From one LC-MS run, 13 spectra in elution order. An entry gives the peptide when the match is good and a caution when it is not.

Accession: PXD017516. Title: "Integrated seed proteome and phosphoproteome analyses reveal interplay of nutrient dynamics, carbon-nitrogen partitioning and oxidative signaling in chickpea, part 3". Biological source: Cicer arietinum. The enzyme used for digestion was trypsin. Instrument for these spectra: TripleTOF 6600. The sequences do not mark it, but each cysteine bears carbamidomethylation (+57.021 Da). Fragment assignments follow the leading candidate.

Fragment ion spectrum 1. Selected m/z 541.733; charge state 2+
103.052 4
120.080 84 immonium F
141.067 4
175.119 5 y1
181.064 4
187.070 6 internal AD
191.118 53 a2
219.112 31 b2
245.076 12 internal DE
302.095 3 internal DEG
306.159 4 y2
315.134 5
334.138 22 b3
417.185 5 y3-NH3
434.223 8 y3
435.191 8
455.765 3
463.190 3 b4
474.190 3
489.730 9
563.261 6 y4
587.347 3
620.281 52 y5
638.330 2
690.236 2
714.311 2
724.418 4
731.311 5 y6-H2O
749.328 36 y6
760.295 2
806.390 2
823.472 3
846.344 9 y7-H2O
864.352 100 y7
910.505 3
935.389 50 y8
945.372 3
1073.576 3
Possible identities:
1. FADEGEQMR (0.99)

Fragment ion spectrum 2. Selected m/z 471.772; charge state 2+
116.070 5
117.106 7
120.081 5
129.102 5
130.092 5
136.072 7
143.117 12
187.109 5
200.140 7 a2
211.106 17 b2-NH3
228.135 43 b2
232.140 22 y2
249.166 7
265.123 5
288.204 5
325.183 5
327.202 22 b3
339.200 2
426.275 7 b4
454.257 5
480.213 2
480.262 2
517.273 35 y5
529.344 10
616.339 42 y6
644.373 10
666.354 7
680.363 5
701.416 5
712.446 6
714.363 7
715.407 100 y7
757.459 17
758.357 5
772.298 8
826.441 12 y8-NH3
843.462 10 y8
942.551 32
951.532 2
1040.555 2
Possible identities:
1. VQVVGIDGR (0.99)

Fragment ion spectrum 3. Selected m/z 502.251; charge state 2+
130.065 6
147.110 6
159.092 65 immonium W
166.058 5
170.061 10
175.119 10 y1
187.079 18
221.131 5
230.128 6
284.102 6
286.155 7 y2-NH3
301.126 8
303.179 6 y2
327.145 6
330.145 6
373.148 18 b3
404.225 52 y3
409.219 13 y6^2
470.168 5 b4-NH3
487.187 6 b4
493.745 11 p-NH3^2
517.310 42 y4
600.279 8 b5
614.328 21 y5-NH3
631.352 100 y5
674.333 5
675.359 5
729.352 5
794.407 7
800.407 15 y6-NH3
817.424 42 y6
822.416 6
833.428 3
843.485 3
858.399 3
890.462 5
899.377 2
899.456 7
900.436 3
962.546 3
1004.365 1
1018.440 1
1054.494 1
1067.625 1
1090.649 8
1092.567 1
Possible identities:
1. DAWNITQR (0.99)

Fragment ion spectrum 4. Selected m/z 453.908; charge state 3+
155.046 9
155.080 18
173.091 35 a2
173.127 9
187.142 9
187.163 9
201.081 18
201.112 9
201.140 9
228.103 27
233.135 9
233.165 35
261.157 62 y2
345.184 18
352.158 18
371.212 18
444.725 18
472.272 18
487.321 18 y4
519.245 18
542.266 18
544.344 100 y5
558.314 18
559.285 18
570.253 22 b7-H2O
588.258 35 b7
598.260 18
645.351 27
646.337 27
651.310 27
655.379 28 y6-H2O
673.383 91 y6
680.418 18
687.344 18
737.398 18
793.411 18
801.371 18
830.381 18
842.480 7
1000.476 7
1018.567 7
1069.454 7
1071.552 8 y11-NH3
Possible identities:
1. AEAAGTSVEGILNK (0.90)

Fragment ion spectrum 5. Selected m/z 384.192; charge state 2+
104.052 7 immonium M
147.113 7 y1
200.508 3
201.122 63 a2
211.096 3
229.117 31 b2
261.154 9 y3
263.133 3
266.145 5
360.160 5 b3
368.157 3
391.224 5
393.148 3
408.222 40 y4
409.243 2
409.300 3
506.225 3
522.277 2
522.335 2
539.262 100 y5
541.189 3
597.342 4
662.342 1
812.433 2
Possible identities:
1. DLMFGGK (0.98)

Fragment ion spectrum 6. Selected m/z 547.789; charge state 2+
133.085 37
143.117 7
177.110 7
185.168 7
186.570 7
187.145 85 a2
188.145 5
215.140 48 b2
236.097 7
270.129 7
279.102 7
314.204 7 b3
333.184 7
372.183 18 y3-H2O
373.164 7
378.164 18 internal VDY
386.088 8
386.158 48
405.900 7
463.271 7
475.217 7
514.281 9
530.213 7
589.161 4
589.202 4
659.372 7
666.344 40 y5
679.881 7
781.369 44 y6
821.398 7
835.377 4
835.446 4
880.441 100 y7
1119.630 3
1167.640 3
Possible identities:
1. TLVDYLQDK (0.90)

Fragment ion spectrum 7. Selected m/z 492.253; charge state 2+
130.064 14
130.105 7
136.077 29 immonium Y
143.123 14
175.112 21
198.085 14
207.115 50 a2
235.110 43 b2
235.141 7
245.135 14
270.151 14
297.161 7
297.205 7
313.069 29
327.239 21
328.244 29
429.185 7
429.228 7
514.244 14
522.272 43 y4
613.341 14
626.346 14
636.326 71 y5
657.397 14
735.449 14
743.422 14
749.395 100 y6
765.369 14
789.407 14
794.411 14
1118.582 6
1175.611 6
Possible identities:
1. AYINPFMK (0.90)

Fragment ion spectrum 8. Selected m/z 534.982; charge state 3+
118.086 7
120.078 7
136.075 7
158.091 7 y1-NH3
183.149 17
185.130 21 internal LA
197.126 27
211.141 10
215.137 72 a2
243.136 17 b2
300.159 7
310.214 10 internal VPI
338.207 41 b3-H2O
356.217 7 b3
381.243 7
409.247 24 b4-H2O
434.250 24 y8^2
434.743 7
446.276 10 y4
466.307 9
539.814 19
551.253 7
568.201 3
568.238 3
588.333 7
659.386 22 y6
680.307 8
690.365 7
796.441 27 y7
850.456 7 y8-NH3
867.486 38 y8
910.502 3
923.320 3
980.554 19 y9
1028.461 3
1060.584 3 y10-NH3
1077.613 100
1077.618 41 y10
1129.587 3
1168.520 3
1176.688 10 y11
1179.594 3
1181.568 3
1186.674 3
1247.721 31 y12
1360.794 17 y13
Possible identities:
1. EILAVPIAHNVSLAR (0.99)

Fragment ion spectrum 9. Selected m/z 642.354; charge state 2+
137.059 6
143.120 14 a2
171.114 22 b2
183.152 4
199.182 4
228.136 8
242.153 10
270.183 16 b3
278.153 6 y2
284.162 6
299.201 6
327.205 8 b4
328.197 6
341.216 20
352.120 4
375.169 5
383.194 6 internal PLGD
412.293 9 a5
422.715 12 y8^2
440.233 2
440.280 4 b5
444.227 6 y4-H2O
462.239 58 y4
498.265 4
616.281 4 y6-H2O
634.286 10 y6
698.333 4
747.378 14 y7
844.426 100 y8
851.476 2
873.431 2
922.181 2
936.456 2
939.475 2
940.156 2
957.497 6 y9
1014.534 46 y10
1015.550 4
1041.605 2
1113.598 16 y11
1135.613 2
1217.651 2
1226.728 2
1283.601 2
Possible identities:
1. AVVGLPLGDPSMK (0.99)

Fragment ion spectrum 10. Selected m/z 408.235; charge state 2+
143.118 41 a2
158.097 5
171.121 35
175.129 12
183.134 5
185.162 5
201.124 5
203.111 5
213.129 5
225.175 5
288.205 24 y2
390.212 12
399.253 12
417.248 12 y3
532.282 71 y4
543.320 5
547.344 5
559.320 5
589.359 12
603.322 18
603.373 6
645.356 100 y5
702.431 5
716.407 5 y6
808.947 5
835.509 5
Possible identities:
1. VALDELR (0.65)
2. GILDELR (0.35)
Another sequence also explains some of the peaks.

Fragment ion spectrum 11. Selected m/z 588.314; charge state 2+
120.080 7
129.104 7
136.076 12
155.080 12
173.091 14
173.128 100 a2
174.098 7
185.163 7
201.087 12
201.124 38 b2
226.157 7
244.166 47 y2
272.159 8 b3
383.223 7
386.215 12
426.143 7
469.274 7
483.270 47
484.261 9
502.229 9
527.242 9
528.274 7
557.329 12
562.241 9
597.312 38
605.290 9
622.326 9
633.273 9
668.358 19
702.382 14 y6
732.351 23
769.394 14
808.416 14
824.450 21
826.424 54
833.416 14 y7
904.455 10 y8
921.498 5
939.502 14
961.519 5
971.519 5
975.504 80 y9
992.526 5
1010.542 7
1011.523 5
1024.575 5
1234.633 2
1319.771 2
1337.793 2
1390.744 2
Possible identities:
1. TVAAMDMLVPK (0.98)

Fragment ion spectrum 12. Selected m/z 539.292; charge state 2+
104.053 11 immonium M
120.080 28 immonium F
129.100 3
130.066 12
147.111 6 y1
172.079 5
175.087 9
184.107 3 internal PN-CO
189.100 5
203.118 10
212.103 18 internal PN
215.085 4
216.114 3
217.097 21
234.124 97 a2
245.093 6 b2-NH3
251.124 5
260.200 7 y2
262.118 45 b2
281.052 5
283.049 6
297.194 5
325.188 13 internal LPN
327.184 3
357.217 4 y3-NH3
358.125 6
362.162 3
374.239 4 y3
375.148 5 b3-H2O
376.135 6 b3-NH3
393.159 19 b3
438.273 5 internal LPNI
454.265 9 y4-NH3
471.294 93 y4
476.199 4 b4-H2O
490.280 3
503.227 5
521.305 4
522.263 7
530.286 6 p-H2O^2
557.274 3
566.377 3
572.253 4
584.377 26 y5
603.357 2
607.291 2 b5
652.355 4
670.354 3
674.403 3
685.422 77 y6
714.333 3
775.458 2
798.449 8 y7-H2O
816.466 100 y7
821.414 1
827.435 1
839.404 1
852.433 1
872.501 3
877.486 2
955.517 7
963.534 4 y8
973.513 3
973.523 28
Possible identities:
1. NFMTLPNIK (0.99)

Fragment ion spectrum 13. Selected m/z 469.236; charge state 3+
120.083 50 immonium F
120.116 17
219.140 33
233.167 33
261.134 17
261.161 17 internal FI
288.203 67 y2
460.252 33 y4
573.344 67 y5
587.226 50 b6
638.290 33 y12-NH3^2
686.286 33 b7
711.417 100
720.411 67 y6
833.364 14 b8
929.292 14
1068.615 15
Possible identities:
1. IGDADDVFIGDIR (0.90)